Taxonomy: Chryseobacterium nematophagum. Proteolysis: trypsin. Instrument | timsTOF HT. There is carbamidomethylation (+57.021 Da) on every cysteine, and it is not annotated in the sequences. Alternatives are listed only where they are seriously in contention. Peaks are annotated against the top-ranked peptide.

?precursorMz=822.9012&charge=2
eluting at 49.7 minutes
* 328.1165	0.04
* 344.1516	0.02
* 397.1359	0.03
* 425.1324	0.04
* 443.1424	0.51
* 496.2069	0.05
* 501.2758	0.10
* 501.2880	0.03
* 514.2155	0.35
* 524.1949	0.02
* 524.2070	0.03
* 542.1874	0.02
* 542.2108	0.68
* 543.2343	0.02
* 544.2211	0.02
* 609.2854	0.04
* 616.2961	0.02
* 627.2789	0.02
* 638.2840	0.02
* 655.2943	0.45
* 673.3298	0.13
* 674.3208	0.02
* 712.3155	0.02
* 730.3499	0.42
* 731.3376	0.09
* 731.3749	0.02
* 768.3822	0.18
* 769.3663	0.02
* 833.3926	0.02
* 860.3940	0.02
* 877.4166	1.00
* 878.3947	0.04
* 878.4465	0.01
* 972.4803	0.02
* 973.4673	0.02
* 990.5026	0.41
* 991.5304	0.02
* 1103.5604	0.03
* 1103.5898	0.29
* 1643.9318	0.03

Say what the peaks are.
y4 501.2758, y6 673.3298, y7 730.3499, y8 877.4166, y9 990.5026, y10 1103.5898, b3 328.1165, b4 443.1424, b5 542.2108, b6 655.2943, b7 768.3822, b9 972.4803, y8-NH3 860.3940, y9-NH3 973.4673, b4-H2O 425.1324, b5-H2O 524.1949, a5 514.2155

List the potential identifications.
(pyro)-QSEDVLIFGGDQTPR, near certain, 99%